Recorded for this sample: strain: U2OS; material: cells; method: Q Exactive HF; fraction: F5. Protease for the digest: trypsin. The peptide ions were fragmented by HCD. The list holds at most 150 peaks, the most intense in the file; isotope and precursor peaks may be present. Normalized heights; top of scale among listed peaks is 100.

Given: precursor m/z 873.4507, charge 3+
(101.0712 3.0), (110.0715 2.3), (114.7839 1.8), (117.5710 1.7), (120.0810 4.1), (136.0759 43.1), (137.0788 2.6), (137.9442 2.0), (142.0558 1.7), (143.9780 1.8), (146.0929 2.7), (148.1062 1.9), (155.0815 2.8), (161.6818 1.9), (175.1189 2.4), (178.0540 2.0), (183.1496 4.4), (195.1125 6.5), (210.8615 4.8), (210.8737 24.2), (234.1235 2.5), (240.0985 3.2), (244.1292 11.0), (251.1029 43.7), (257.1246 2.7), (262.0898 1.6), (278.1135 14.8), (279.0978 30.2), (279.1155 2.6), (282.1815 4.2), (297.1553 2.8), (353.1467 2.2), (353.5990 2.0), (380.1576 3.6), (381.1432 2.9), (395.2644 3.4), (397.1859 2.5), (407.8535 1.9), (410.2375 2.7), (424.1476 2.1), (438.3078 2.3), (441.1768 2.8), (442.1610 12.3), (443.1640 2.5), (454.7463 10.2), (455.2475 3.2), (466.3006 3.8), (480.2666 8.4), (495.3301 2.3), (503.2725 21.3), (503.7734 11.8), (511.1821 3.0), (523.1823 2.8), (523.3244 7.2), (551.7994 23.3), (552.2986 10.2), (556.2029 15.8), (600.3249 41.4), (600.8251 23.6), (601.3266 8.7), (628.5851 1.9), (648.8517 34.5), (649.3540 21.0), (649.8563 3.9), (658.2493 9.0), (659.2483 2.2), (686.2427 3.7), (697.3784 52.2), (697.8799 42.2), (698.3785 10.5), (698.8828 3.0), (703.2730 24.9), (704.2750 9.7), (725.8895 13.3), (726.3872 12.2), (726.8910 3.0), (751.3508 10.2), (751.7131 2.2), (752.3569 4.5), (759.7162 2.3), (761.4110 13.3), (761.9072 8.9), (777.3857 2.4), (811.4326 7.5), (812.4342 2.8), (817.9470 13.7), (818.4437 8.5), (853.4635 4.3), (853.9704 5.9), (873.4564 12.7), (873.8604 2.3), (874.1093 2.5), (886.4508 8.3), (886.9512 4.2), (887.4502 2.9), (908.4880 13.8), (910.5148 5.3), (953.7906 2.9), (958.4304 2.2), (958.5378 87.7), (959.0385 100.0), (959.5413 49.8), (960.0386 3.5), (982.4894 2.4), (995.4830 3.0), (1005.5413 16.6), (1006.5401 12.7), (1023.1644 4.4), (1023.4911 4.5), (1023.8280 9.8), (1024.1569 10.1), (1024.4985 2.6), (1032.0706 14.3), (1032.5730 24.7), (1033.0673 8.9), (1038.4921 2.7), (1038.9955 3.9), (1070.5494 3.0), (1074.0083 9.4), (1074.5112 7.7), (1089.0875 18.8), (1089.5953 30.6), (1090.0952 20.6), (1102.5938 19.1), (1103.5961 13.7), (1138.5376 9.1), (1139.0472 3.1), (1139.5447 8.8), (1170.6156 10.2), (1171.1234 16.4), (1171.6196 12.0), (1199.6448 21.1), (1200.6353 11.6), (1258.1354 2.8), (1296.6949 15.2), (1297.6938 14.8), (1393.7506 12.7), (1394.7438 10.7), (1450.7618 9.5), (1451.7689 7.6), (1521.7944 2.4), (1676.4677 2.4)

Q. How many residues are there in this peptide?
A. 24 residues in total.

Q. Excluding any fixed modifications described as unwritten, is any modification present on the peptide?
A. No modification to report.

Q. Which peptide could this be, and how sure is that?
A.
1. DYYNFPLALAGPPPPPPPPHPHAR (almost certain, 99%)

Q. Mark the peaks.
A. y19²⁺+i (959.0385) | y19²⁺ (958.5378) | y13²⁺ (697.3784) | y19²⁺+2i (959.5413) | a2 (251.1029) | imm. Y (136.0759) | y13²⁺+i (697.8799) | y11²⁺ (600.3249) | y12²⁺ (648.8517) | y21²⁺+i (1089.5953) | b2 (279.0978) | b5 (703.2730) | y20²⁺+i (1032.5730) | y11²⁺+i (600.8251) | y10²⁺ (551.7994) | y9²⁺ (503.2725) | y11 (1199.6448) | y12²⁺+i (649.3540) | y21²⁺+2i (1090.0952) | y10 (1102.5938) | y21²⁺ (1089.0875) | y9 (1005.5413) | y22²⁺+i (1171.1234) | b4 (556.2029) | y12 (1296.6949) | internal YN (278.1135) | y12+i (1297.6938) | y20²⁺ (1032.0706) | y8 (908.4880) | y10+i (1103.5961) | y16²⁺ (817.9470) | y14²⁺ (725.8895) | y15²⁺ (761.4110) | y9+i (1006.5401) | y13 (1393.7506) | b3 (442.1610) | y14²⁺+i (726.3872) | y22²⁺+2i (1171.6196) | y9²⁺+i (503.7734) | y13+i (1394.7438) | y13²⁺+2i (698.3785) | y8²⁺ (454.7463) | y22²⁺ (1170.6156) | y10²⁺+i (552.2986) | b5+i (704.2750) | y14 (1450.7618) | y15²⁺+i (761.9072) | y20²⁺+2i (1033.0673) | y11²⁺+2i (601.3266) | y16²⁺+i (818.4437) | y4 (480.2666) | y14+i (1451.7689) | y7 (811.4326) | internal PLALAG (523.3244) | internal PP (195.1125) | y17²⁺+i (853.9704) | y17²⁺ (853.4635) | internal PLA (282.1815) | imm. F (120.0810) | y12²⁺+2i (649.8563) | internal PLALA (466.3006) | b5-NH3 (686.2427) | y19²⁺+3i (960.0386) | internal PLAL (395.2644) | y8²⁺+i (455.2475) | y13²⁺+3i (698.8828) | y14²⁺+2i (726.8910) | internal GP (155.0815) | y7+i (812.4342) | internal YYN (441.1768) | internal YN+i (279.1155) | imm. Y+i (137.0788) | b3+i (443.1640) | y15 (1521.7944) | y1 (175.1189) | imm. H (110.0715) | b3-H2O (424.1476)